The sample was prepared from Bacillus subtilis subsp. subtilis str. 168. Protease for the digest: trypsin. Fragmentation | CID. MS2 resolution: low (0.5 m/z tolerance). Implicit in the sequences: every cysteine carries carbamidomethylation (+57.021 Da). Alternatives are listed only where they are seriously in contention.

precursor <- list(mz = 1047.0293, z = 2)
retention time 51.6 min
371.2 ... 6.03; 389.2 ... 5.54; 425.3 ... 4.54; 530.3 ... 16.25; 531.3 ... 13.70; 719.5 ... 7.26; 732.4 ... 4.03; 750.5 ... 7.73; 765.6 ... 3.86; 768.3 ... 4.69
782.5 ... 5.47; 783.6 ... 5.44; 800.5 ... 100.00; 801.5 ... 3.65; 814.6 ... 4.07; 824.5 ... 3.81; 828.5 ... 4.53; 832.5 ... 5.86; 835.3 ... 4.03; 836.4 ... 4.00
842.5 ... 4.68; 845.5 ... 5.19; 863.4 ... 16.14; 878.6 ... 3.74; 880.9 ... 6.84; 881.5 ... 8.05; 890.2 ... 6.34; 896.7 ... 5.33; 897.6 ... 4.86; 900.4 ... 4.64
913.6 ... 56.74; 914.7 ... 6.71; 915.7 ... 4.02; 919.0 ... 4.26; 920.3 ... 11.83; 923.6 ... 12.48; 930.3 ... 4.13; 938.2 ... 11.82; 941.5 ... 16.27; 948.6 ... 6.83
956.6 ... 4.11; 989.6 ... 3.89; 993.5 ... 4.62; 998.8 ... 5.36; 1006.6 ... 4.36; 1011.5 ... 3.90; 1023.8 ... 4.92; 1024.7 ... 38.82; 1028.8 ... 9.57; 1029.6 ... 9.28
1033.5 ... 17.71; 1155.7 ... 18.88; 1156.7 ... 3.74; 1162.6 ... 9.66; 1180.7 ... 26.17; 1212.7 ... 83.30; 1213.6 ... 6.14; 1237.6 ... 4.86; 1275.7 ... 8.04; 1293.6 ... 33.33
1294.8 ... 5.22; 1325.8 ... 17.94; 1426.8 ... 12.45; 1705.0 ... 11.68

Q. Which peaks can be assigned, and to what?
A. y3+ (389.2) | y7+ (800.5) | y8+ (913.6) | y10+ (1155.7) | y11+ (1212.7) | y12+ (1325.8) | y13+ (1426.8) | b6+ (768.3) | b7+ (881.5) | b8+ (938.2) | b10+ (1180.7) | b11+ (1293.6) | b15+ (1705.0) | y3-H2O+ (371.2) | y7-H2O+ (782.5) | y8-NH3+ (896.7) | b6-H2O+ (750.5) | b7-H2O+ (863.4) | b8-H2O+ (920.3) | b9-H2O+ (1033.5) | b10-H2O+ (1162.6) | b11-H2O+ (1275.7) | y7+ M+1 (801.5) | y8+ M+1 (914.7) | y10+ M+1 (1156.7) | y11+ M+1 (1213.6)

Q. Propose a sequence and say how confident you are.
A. MYQDETLGIELPNTVELK
Confidence: 99%

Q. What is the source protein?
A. Elongation factor P (efp, P49778), residues 115 to 132.